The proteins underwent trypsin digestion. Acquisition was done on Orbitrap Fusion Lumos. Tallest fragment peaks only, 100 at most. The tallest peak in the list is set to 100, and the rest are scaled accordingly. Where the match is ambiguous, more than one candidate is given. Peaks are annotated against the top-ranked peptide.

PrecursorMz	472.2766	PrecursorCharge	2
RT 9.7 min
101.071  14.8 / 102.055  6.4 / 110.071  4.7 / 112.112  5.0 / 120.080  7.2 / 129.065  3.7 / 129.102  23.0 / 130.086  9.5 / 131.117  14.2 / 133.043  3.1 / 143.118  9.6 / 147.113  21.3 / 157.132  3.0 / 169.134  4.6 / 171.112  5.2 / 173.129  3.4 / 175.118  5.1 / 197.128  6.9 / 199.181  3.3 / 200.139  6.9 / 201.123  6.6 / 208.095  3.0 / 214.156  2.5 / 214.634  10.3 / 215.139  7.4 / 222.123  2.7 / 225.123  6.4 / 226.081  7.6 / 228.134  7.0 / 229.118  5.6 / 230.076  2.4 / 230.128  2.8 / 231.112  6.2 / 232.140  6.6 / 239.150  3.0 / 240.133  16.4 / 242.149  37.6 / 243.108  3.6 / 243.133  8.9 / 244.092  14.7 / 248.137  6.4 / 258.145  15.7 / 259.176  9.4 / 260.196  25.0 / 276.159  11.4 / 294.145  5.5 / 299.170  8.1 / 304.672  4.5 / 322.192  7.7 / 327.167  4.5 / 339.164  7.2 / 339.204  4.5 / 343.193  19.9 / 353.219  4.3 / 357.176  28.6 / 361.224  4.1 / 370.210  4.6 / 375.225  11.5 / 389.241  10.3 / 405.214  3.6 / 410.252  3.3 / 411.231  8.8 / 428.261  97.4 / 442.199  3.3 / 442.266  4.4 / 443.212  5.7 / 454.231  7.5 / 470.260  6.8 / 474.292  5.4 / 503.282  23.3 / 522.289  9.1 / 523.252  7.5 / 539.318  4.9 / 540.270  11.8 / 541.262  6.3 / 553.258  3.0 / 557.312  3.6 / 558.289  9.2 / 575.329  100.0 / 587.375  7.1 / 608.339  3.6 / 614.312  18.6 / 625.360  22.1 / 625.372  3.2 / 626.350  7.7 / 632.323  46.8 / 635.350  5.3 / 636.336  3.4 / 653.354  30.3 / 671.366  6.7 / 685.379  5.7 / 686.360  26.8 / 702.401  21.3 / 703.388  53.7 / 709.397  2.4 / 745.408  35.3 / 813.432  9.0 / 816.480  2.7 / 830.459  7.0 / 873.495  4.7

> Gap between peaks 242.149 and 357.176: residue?
The peaks are 115.027 apart, matching aspartate (D) with residue mass 115.027.

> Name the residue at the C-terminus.
Lysine (K).

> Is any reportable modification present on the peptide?
No, nothing to report.

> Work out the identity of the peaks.
147.113 [y1], 260.196 [y2], 375.225 [y3], 474.292 [y4], 587.375 [y5], 702.401 [y6], 830.459 [y7], 242.149 [b2], 357.176 [b3], 470.260 [b4], 129.102 [y1-H2O], 130.086 [y1-NH3], 685.379 [y6-NH3], 343.193 [y6-NH3++], 813.432 [y7-NH3], 225.123 [b2-NH3], 339.164 [b3-H2O], 214.156 [a2], 442.266 [a4], 101.071 [Q immonium]

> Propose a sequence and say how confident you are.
{"IQDLVDLK": "99%"}